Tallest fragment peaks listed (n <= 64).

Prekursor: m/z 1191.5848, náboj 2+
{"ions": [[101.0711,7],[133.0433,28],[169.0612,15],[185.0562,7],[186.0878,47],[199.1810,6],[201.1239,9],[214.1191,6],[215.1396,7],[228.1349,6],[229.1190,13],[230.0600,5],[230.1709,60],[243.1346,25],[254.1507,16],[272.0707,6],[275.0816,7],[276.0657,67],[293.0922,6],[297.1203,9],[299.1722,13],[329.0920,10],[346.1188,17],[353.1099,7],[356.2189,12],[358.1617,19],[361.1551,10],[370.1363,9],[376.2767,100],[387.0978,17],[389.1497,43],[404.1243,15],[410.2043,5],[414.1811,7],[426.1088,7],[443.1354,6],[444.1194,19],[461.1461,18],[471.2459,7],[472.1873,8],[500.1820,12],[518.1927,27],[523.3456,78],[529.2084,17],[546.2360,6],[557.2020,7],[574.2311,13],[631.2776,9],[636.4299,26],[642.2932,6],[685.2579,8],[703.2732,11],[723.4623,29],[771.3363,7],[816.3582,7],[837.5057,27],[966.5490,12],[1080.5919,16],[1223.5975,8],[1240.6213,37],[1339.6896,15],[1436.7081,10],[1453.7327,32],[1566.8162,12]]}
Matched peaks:
376.2767 y1 +K(+229.16)
523.3456 y2 +F
636.4299 y3 +L
723.4623 y4 +S
837.5057 y5 +N
966.5490 y6 +E
1080.5919 y7 +N
1240.6213 y8 +C(+57.02)
1339.6896 y9 +V
1453.7327 y10 +N
1566.8162 y11 +I
186.0878 b2 +GQ
346.1188 b3 +C(+57.02)
461.1461 b4 +D
574.2311 b5 +L
703.2732 b6 +E
816.3582 b7 +L
1223.5975 y8-NH3
1436.7081 y10-NH3
169.0612 b2-NH3
329.0920 b3-NH3
443.1354 b4-H2O
444.1194 b4-NH3
557.2020 b5-NH3
685.2579 b6-H2O
546.2360 a5
201.1239 int SL
214.1191 int NV
215.1396 int LE-CO
228.1349 int IN
229.1190 int DL
243.1346 int LE
275.0816 int C(+57.02)N
276.0657 int C(+57.02)D
356.2189 int LEL
358.1617 int DLE
389.1497 int C(+57.02)DL
404.1243 int QC(+57.02)D
471.2459 int DLEL
518.1927 int C(+57.02)DLE
101.0711 imm. Q
133.0433 imm. C(cam)
230.1709 tag ion
Matches:
1) GQC(+57.02)DLELINVC(+57.02)NENSLFK(+229.16) (99%)
PTMs: carbamidomethylation on C3, carbamidomethylation on C11 and a TMT 6/10/11-plex tag on K18 | Elemental formula: C98[13C]4H165N26[15N]O34S2 | Calculated mass: 2381.1558 Da | Matched intensity: 83% | Protein: Clathrin heavy chain 1 (CLTC, Q00610) | Organism: Homo sapiens | Neutral mass: 2381.155 Da | Order taken from the database: G1-Q2

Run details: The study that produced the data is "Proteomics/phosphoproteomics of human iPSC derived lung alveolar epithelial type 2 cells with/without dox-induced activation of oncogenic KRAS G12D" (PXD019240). The specimen is from Homo sapiens. Recorded for this sample: strain: iPSC line with NKX2-1 GFP and SFTPC tdTomato reporters; material: iPSC-derived alveolar epithelial type 2 cells; genotype: doxycycline-inducible KRAS G12D in AAVS1; extract: whole proteome; tmt mix: doxycycline vs vehicle. The protease used was trypsin. Recorded on Q Exactive HF-X. Processing: isotope clusters collapsed and converted to charge 1; other peaks left as measured.